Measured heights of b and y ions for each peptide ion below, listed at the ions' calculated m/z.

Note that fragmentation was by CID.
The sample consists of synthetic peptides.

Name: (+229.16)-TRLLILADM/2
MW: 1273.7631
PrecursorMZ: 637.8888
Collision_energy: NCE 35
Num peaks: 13
265.085 3 y2
357.247 2 b4++
413.789 6 b5++
449.206 1 y4
470.331 14 b6++
505.850 20 b7++
563.363 100 b8++
600.403 1 b3
713.487 2 b4
826.571 5 b5
939.655 4 b6
1010.692 6 b7
1125.719 1 b8

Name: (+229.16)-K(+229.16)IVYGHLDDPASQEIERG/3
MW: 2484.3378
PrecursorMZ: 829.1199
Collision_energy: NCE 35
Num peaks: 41
294.218 2 b1++
350.760 3 b2++
400.294 9 b3++
474.267 4 y4
481.826 7 b4++
510.336 6 b5++
551.262 1 y10++
578.866 28 b6++
587.428 8 b1
603.310 3 y5
635.408 14 b7++
665.318 2 y12++
692.921 55 b8++
700.512 9 b2
731.368 6 y6
733.847 9 y13++
750.435 99 b9++
762.358 4 y14++
798.961 13 b10++
799.581 12 b3
818.400 3 y7
834.480 2 b11++
843.890 2 y15++
877.996 2 b12++
889.437 3 y8
893.424 2 y16++
942.025 3 b13++
949.966 2 y17++
962.644 8 b4
986.490 100 y9
1006.546 6 b14++
1019.665 12 b5
1063.088 1 b15++
1101.517 18 y10
1127.610 5 b16++
1156.724 4 b6
1216.544 14 y11
1329.628 6 y12
1499.862 5 b9
1523.708 1 y14
1686.772 2 y15

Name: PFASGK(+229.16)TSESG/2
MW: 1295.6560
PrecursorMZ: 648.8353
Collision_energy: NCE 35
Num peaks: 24
245.128 46 b2
292.114 4 y3
316.166 20 b3
379.146 4 y4
403.198 28 b4
409.242 6 b6++
447.740 2 y7++
459.766 28 b7++
460.219 11 b5
480.194 12 y5
491.256 21 y8++
503.282 36 b8++
526.775 16 y9++
567.803 100 b9++
600.309 62 y10++
611.319 83 b10++
817.477 46 b6
837.452 15 y6
894.473 51 y7
918.525 20 b7
981.505 78 y8
1005.557 8 b8
1052.542 68 y9
1199.611 8 y10

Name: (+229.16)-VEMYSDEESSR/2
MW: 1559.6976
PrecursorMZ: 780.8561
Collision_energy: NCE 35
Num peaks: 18
329.239 15 b1
349.183 19 y3
458.281 30 b2
478.226 21 y4
589.322 29 b3
607.268 93 y5
722.295 6 y6
752.385 16 b4
809.327 12 y7
839.417 9 b5
954.444 100 b6
972.391 15 y8
1083.487 25 b7
1103.431 26 y9
1212.529 27 b8
1232.474 32 y10
1299.561 6 b9
1386.593 5 b10